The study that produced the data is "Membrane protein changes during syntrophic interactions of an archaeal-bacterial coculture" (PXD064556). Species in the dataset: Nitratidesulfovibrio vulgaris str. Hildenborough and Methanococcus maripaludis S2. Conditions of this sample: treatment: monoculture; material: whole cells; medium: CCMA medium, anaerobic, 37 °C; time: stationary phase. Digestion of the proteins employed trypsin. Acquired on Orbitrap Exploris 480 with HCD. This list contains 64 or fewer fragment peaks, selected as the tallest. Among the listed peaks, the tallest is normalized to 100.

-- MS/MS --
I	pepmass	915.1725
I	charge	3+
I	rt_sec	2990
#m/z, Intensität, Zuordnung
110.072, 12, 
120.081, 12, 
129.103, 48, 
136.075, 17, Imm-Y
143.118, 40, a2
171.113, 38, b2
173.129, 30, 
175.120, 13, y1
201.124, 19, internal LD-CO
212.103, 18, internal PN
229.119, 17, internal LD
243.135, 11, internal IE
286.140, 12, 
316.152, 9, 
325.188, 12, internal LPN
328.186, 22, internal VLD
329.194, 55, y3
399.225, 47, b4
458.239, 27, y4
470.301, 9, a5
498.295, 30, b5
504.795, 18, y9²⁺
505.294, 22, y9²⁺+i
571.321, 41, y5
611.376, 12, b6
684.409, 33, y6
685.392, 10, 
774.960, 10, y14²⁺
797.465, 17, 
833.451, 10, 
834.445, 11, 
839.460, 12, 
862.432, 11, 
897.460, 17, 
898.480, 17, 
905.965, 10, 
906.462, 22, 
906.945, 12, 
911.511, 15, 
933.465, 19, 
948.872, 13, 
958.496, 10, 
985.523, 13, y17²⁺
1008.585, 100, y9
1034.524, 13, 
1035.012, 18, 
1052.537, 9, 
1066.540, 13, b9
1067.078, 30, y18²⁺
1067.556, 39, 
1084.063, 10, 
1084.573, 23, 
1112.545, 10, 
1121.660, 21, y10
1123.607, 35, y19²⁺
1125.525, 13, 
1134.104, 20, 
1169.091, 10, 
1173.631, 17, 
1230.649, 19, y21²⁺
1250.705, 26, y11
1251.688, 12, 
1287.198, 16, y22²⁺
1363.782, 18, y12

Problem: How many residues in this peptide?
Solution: Residues: 24.

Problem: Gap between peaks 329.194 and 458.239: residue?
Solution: It works out to 129.045, which fits glutamate (E) (residue mass 129.043).

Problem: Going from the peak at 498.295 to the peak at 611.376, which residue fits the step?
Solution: Peak-to-peak difference 113.081; matches leucine or isoleucine (L/I), residue mass 113.084.

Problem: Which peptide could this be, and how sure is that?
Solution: {"AVLDVIYEYEGKIELPNLILEPGR": "secure, 99%"}

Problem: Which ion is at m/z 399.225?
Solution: m/z 399.225 is b4: the first 4 residues (AVLD), charge 1+.